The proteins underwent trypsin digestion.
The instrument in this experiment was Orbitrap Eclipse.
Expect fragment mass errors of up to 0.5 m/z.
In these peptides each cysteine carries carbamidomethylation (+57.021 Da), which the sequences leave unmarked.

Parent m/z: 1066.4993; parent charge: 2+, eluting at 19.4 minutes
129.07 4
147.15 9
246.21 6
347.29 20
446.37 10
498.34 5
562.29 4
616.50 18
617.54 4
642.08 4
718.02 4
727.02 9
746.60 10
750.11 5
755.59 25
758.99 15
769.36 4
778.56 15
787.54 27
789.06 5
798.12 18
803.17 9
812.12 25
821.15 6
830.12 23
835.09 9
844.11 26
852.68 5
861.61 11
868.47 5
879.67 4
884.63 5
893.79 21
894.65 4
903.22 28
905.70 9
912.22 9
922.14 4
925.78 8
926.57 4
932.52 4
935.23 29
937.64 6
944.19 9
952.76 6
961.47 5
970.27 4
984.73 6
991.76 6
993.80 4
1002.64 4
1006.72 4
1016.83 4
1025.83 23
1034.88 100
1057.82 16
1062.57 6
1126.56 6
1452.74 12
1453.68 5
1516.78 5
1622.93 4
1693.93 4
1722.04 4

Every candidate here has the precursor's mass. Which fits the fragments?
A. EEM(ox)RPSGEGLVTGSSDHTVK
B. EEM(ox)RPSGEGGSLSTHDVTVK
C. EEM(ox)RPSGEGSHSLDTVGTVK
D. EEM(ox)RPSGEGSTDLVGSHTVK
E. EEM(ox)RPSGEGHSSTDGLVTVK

Option E, EEM(ox)RPSGEGHSSTDGLVTVK. Matches among the b and y ions: 12 for A, 14 for B, 11 for C, 12 for D and 19 for E.

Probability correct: 0.99
Labelled peaks: 129.07 y1-18, 147.15 y1, 246.21 y2, 347.29 y3, 446.37 y4, 562.29 b4, 616.50 y6, 617.54 y6 M+1, 758.99 b14^2, 778.56 b15-18^2, 787.54 b15^2, 835.09 b16-18^2, 844.11 b16^2, 932.52 b8, 937.64 y18^2, 944.19 b18^2, 961.47 a9, 1006.72 y10, 1057.82 precursor-18^2, 1126.56 b10, 1516.78 b14